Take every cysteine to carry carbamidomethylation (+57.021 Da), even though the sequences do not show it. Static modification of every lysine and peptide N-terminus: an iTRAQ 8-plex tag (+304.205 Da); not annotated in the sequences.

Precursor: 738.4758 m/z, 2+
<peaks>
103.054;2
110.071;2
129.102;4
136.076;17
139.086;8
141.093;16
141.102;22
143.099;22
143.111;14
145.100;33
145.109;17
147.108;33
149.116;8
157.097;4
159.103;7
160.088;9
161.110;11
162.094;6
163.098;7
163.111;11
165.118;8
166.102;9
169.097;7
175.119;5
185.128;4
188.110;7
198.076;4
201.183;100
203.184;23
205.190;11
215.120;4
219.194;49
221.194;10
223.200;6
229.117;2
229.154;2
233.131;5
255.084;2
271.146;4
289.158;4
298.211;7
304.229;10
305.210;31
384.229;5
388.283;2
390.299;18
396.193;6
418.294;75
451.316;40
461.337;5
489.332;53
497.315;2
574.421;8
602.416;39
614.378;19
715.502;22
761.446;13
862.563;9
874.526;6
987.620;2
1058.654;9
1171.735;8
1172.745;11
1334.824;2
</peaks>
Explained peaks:
  451.316 y1 +K
  614.378 y2 +Y
  761.446 y3 +F
  874.526 y4 +L
  987.620 y5 +L
  1058.654 y6 +A
  418.294 b1 +I
  489.332 b2 +A
  602.416 b3 +L
  715.502 b4 +L
  862.563 b5 +F
  390.299 a1
  461.337 a2
  574.421 a3
  298.211 internal ALL
  136.076 Imm-Y
  305.210 whole tag
Peptide: IALLFYK - 99%
Theoretical neutral mass: 1474.9373 Da | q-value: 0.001 | Protein's organism: Microcystis aeruginosa | Residues the ladder does not order: none

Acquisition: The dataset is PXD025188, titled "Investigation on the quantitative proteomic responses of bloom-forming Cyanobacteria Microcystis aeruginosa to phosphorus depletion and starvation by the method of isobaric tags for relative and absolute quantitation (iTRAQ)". The sample material stems from Microcystis aeruginosa. The sample: strain: FACHB-905; material: cells; medium: BG-11 with varied phosphorus; time: 7 days; mixed conditions: phosphorus 5.4 mg/L (2 replicates), 0.054 mg/L (3 replicates), 0 mg/L (3 replicates); fraction: SCX fraction 6. Proteins were digested with trypsin. The peptide ions were fragmented by HCD; the mass spectrometer was Q Exactive HF.